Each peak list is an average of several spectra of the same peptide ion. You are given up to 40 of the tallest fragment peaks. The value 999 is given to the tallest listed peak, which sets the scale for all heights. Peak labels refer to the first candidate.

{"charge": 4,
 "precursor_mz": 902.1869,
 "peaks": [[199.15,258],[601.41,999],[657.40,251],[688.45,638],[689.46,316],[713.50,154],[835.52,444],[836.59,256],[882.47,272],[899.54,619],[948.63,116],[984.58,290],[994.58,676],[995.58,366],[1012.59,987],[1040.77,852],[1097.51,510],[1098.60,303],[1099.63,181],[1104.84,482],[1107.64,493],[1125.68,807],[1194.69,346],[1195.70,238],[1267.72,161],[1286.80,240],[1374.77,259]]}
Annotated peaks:
m/z 601.41: y5
m/z 688.45: y6
m/z 689.46: y6 M+1
m/z 713.50: b6
m/z 835.52: y7
m/z 836.59: y7 M+1
m/z 882.47: b8-NH3
m/z 899.54: b8
m/z 984.58: a9
m/z 994.58: b9-H2O
m/z 995.58: b9-H2O M+1
m/z 1012.59: b9
m/z 1040.77: y17++
m/z 1097.51: y9
m/z 1098.60: y9 M+1
m/z 1104.84: y18++
m/z 1107.64: b10-H2O
m/z 1125.68: b10
m/z 1267.72: b11-H2O
Best candidate: EIIGYHADIIC(cam)LQEVQVNHFEDFFSPELDK (90%)
PTMs: carbamidomethylation on C11
Theoretical neutral mass: 3604.7184 Da
Intensity explained: 84%
Backbone bonds with an ion: 10 of 29

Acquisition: Biological source: Zea mays. Fragmentation was carried out by HCD. MS2 resolution: low (0.5 m/z tolerance).